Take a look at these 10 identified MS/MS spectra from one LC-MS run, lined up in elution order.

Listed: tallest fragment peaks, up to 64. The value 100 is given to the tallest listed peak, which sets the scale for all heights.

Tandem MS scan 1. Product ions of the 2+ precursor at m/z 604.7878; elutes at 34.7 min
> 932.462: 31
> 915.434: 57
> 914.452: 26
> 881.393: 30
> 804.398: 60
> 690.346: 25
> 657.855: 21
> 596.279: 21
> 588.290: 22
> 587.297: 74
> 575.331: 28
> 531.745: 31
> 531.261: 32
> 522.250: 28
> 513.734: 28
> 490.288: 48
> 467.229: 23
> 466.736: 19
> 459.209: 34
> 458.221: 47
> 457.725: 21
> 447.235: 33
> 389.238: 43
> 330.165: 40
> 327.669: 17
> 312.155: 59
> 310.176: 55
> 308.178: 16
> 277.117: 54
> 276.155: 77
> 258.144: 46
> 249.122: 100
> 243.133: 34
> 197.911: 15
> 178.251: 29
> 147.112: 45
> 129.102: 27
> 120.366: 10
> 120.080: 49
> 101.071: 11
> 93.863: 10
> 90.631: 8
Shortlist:
#1 FEQNDKHYK - secure, 99%
Annotated peaks: 249.12 -> a2; 804.40 -> y6; 915.43 -> y7-NH3; 310.18 -> y2; 277.12 -> b2; 120.08 -> imm(F); 458.22 -> y7-NH3++; 147.11 -> y1; 447.24 -> y3; 531.26 -> y8++; 531.75 -> b8++; 932.46 -> y7; 881.39 -> b7-H2O; 575.33 -> y4; 522.25 -> y8-H2O++; 129.10 -> y1-H2O; 914.45 -> y7-H2O; 690.35 -> y5; 596.28 -> prec-NH3++; 457.73 -> y7-H2O++; 466.74 -> y7++; 101.07 -> imm(Q)

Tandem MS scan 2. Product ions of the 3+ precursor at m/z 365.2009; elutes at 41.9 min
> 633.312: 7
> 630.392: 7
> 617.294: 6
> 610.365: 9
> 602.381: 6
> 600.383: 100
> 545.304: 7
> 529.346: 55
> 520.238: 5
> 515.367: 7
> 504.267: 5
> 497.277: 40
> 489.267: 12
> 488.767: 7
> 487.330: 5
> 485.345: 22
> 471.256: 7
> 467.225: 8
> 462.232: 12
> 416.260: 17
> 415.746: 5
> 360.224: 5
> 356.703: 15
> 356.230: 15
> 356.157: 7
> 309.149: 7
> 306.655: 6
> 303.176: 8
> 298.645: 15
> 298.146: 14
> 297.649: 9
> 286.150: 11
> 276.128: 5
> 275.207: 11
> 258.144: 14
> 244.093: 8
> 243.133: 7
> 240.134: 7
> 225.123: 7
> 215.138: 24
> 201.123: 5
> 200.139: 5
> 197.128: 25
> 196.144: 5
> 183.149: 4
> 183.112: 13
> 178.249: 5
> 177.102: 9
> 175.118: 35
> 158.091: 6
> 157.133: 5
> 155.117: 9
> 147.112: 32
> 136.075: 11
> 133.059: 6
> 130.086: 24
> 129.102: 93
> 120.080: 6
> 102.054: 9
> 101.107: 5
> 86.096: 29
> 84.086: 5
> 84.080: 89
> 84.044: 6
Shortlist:
#1 KGFKEEVEK - probable, 90%
Annotated peaks: 129.10 -> y1-H2O; 84.08 -> imm(K-NH3); 147.11 -> y1; 130.09 -> y1-NH3; 258.14 -> y2-H2O; 102.05 -> imm(E); 633.31 -> y5; 158.09 -> b3-H2O++; 84.04 -> imm(E-H2O); 120.08 -> imm(F); 101.11 -> a1; 504.27 -> y4

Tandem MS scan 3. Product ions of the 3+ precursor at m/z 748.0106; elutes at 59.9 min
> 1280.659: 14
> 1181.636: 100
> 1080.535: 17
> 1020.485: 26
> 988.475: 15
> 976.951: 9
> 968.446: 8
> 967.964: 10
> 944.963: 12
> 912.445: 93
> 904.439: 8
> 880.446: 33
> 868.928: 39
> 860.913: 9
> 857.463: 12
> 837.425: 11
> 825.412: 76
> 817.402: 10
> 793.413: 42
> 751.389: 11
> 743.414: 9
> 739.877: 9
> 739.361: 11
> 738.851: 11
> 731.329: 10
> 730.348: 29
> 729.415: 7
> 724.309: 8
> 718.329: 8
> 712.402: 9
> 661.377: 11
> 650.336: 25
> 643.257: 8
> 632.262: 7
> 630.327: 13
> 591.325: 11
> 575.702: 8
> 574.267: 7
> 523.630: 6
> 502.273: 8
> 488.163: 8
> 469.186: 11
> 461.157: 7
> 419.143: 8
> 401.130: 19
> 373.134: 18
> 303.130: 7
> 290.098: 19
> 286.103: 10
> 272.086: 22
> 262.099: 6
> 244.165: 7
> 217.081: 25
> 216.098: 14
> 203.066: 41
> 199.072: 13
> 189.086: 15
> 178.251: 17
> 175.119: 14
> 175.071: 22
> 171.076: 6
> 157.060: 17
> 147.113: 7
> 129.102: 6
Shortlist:
#1 SDSESSPM[Oxidation]SHPNLNLQQQAR - secure, 99%
Annotated peaks: 1181.64 -> y10; 912.45 -> y16++; 825.41 -> y14++; 793.41 -> y14-CH4SO++; 203.07 -> b2; 868.93 -> y15++; 880.45 -> y16-CH4SO++; 1020.49 -> y18++; 217.08 -> int SE; 175.07 -> a2; 272.09 -> b3-H2O; 290.10 -> b3; 401.13 -> b4-H2O; 988.48 -> y18-CH4SO++; 189.09 -> int SE-CO; 175.12 -> y1; 199.07 -> int SE-H2O; 630.33 -> y5; 857.46 -> y7; 469.19 -> int PM[Oxidation]SH; 591.33 -> y10++; 967.96 -> y17-H2O++; 743.41 -> y6; 502.27 -> y4; 488.16 -> b5-H2O; 419.14 -> b4; 968.45 -> y17-NH3++; 262.10 -> a3

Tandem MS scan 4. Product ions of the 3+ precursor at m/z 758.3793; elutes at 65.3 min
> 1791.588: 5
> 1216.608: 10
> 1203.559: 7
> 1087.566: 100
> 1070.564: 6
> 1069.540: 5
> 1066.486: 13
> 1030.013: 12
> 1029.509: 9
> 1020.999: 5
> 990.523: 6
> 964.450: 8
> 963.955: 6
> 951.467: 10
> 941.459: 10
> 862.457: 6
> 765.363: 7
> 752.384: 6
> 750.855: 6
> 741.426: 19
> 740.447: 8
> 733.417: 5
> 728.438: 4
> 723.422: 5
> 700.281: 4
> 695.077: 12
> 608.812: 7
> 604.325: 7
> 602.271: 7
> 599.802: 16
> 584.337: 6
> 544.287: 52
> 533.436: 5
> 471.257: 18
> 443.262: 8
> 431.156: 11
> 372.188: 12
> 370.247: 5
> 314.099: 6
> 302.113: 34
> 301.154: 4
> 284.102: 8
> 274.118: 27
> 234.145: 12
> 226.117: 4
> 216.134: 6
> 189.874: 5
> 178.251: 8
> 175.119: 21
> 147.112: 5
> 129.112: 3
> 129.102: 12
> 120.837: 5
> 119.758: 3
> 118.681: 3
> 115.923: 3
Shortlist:
#1 SKDGDKVNLLHDSVTSDDISK - probable, 90%
Annotated peaks: 1066.49 -> y10; 1030.01 -> y19++ M+1; 129.10 -> y1-H2O; 234.15 -> y2; 951.47 -> y9; 1029.51 -> y19++; 964.45 -> b18++ M+1; 765.36 -> y7; 602.27 -> y11++; 604.33 -> b11++; 1203.56 -> y11; 216.13 -> b2; 1070.56 -> b10; 963.96 -> b18++; 752.38 -> prec-H2O+++; 1021.00 -> y19-NH3++; 147.11 -> y1

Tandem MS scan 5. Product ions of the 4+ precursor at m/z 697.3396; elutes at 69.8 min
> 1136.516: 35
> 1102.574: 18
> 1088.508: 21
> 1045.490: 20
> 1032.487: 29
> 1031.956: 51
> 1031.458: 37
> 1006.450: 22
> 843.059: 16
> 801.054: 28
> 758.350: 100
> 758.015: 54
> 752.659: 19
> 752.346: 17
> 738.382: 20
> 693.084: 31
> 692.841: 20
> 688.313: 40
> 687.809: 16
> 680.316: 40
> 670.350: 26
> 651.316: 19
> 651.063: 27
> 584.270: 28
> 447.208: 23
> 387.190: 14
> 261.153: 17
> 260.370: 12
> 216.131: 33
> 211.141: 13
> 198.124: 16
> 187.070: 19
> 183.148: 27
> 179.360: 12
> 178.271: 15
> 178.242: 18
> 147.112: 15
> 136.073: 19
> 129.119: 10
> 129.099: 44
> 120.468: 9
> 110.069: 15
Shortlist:
#1 ADLSKPITEEEHDRYAAYLHGENK - probable, 90%
Annotated peaks: 758.35 -> y19+++ M+1; 758.02 -> y19+++; 1031.96 -> y17++ M+1; 129.10 -> y1-H2O; 680.32 -> y6-NH3; 1031.46 -> y17++; 1136.52 -> y19++; 693.08 -> prec-NH3++++; 584.27 -> y5; 447.21 -> y4; 1045.49 -> b18++; 692.84 -> prec-H2O++++; 187.07 -> b2; 136.07 -> imm(Y); 261.15 -> y2; 147.11 -> y1; 110.07 -> imm(H); 387.19 -> b4

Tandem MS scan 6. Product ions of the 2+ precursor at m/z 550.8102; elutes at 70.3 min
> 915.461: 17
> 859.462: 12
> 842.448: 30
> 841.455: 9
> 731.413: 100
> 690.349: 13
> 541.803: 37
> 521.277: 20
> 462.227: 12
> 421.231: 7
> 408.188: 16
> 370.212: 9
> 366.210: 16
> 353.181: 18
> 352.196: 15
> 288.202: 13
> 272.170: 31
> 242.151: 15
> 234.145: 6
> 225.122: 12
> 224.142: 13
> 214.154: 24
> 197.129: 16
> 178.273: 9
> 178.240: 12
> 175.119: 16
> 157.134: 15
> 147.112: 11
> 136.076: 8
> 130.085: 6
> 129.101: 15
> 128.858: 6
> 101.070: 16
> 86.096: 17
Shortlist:
#1 QLQPILC[+71.0371]SK - probable, 90%
Annotated peaks: 731.41 -> y6; 541.80 -> prec-H2O++; 842.45 -> y7-NH3; 214.15 -> a2; 521.28 -> y4; 353.18 -> b3-NH3; 86.10 -> imm(L/I); 101.07 -> a1; 408.19 -> y3; 366.21 -> y6++; 242.15 -> b2; 129.10 -> y1-H2O; 352.20 -> b3-H2O; 224.14 -> b2-H2O; 225.12 -> b2-NH3; 859.46 -> y7; 147.11 -> y1; 370.21 -> b3; 841.46 -> y7-H2O; 421.23 -> y7-H2O++; 234.15 -> y2; 130.09 -> y1-NH3

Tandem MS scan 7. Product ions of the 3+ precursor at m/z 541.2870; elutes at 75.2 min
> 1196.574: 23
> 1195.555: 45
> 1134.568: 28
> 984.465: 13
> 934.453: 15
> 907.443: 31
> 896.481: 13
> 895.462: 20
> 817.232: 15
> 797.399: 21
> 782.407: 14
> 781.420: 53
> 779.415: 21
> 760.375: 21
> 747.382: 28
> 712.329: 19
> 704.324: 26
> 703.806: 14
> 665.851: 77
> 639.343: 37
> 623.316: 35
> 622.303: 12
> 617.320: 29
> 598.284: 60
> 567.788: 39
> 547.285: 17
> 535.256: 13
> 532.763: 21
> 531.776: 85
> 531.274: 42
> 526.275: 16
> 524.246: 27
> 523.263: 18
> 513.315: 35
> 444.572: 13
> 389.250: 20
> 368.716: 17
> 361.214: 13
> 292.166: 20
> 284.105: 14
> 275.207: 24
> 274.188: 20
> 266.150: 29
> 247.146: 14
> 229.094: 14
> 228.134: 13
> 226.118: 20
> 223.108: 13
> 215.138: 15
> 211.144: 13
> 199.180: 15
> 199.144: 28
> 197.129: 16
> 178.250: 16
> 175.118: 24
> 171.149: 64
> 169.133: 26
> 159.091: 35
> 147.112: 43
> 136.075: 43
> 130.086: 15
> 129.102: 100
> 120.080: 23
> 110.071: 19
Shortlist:
#1 KYPVGGIFHGYEVR - secure, 99%
Annotated peaks: 665.85 -> y12++; 136.08 -> imm(Y); 567.79 -> y10++; 623.32 -> y5; 907.44 -> y7; 617.32 -> y11++; 1134.57 -> y10; 747.38 -> y13++; 175.12 -> y1; 120.08 -> imm(F); 760.38 -> y6; 292.17 -> b2; 274.19 -> y2; 110.07 -> imm(H); 228.13 -> int GGI

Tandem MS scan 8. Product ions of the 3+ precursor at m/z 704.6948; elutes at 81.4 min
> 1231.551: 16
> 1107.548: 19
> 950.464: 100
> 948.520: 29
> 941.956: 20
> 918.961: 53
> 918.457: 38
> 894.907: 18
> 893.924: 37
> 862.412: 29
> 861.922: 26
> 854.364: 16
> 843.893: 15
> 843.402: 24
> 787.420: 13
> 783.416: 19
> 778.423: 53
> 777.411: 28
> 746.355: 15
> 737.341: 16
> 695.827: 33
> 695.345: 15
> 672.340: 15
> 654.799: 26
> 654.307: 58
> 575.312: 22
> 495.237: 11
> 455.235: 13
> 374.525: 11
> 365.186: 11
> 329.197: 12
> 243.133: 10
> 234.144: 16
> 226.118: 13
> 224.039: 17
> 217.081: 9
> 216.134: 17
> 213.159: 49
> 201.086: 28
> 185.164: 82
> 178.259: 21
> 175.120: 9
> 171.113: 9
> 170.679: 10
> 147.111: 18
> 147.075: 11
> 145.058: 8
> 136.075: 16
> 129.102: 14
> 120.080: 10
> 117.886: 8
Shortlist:
#1 VILTGHFLHNEEM[Oxidation]FVGPR - probable, 90%
Annotated peaks: 950.46 -> y16++; 185.16 -> a2; 213.16 -> b2; 893.92 -> y15++; 861.92 -> y15-CH4SO++; 843.40 -> y14++; 941.96 -> y16-NH3++; 1231.55 -> y10; 737.34 -> y12-H2O++; 746.36 -> y12++; 329.20 -> y3; 120.08 -> imm(F); 175.12 -> y1

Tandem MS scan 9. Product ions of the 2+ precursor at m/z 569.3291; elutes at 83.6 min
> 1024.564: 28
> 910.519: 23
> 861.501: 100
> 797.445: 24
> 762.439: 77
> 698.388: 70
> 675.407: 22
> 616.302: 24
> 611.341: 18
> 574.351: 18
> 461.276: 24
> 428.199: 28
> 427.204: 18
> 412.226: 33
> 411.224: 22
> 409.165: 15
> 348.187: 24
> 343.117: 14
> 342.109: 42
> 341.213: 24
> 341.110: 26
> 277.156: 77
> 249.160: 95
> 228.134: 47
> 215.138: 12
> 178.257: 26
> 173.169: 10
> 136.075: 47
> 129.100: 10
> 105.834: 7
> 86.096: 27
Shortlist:
#1 LYVSTLIGSGK - secure, 99%
Annotated peaks: 861.50 -> y9; 249.16 -> a2; 277.16 -> b2; 762.44 -> y8; 136.08 -> imm(Y); 1024.56 -> y10; 86.10 -> imm(L/I); 461.28 -> y5; 348.19 -> y4; 675.41 -> y7; 574.35 -> y6; 215.14 -> int TL

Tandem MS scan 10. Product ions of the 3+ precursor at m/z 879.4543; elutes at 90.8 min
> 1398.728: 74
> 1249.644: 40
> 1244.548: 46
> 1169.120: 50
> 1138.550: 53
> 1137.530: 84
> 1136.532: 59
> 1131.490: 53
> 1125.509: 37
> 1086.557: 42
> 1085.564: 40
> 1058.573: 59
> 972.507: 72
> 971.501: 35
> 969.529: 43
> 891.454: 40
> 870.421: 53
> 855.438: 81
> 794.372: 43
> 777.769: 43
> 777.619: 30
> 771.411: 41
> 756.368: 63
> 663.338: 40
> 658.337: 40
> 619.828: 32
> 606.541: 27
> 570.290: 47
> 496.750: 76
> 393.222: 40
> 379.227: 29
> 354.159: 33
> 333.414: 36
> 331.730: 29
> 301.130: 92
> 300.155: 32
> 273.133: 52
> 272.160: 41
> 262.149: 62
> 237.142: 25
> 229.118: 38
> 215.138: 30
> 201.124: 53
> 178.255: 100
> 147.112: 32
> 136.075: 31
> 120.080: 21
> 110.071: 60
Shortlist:
#1 HYAGVLDVHFVSNIDGTHIAETLK - probable, 90%
Annotated peaks: 301.13 -> b2; 855.44 -> b8; 496.75 -> b9++; 1398.73 -> y13; 756.37 -> b7; 110.07 -> imm(H); 1138.55 -> b21++; 273.13 -> a2; 570.29 -> b10++; 969.53 -> y9; 272.16 -> y5-H2O++; 891.45 -> y16++; 663.34 -> b12++; 354.16 -> b3-H2O; 619.83 -> b11++; 147.11 -> y1; 136.08 -> imm(Y); 120.08 -> imm(F)

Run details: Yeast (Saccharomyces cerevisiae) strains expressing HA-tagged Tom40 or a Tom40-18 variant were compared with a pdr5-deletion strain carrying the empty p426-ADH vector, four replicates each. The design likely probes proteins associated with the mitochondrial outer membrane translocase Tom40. Sample conditions: organism: Saccharomyces cerevisiae. Digestion of the proteins employed trypsin. Fragmentation technique: HCD.